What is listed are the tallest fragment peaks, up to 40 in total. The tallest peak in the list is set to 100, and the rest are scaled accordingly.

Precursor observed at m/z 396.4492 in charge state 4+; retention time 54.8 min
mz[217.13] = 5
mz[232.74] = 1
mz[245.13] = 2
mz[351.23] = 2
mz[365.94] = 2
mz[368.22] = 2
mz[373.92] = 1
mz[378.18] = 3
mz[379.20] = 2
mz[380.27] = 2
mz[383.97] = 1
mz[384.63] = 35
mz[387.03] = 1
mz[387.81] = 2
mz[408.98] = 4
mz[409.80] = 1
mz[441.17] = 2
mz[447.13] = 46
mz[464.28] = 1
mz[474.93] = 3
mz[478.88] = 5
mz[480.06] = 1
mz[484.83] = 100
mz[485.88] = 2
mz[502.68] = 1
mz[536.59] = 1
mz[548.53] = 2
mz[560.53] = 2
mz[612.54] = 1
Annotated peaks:
y3: 351.23
y8^2: 474.93
y9^2: 548.53
y11^3: 447.13
y12^3: 484.83
b9^2: 560.53
a2: 217.13
Proposed sequence: MLDKFMSEHLFGK
Match confidence: high
Modifications: none; Chemical formula: C72H111N17O19S2; Cleavages seen: 6 of 12; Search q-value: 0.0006

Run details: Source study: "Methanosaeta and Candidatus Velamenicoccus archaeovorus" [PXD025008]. Experimental condition: run type: fraction series; organism: Methanosaeta and Candidatus Velamenicoccus archaeovorus (enrichment culture); material: cells; medium: methanogenic medium with limonene as carbon source; fraction: gel slice 10. Digestion of the proteins employed trypsin. Which instrument and fragmentation? LTQ Orbitrap Velos and CID. Fragments were measured at unit resolution, so match them within 0.5 m/z.